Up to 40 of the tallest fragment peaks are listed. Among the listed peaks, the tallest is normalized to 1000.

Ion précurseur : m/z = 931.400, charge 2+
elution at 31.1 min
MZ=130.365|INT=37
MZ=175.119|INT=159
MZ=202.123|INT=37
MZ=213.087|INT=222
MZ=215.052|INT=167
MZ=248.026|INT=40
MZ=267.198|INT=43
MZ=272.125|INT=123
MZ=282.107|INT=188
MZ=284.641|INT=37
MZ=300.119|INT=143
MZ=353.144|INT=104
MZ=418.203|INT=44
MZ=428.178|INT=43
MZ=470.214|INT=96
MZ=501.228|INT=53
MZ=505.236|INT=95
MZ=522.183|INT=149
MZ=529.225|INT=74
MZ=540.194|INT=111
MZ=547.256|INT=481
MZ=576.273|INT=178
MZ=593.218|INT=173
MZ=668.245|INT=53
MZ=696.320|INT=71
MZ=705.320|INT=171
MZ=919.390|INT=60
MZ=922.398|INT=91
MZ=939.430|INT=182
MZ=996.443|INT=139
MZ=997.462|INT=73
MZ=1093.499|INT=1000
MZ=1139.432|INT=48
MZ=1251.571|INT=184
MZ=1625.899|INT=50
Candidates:
1) [Gln->pyro-Glu]-QEPDSAGTPGPHEASQDR (confident)
Modified residues: cyclisation to pyroglutamate on the N-terminus; Formula: C75H112N24O32; Share of listed intensity explained: 80%; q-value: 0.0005; Protein: Zinc finger protein castor homolog 1 (Casz1, Q9CWL2); Protein positions: 912-929; Organism: Mus musculus; Observed mass: 1860.785 Da; Order not shown by the fragments: Q1-S5, P11-H12, Q16-D17
Fragment matches:
- y1, 175.119
- a2, 213.087
- int(PDS-H2O), 282.107
- int(PDS), 300.119
- y3, 418.203
- int(PDSAG), 428.178
- y4, 505.236
- b5-H2O, 522.183
- int(PDSAGT), 529.225
- b5, 540.194
- y10²⁺, 547.256
- y5, 576.273
- b6-H2O, 593.218
- b7, 668.245
- y14-H2O²⁺, 696.320
- y6, 705.320
- parent-H2O²⁺, 922.398
- y8, 939.430
- y9, 996.443
- y10, 1093.499
- y12, 1251.571

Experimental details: Species in the dataset: Bos taurus and Mus musculus. Conditions of this sample: material: retina serial section; section number: 5. The peptides result from digestion with trypsin. Instrument used: Q Exactive HF. Fragmentation used: HCD.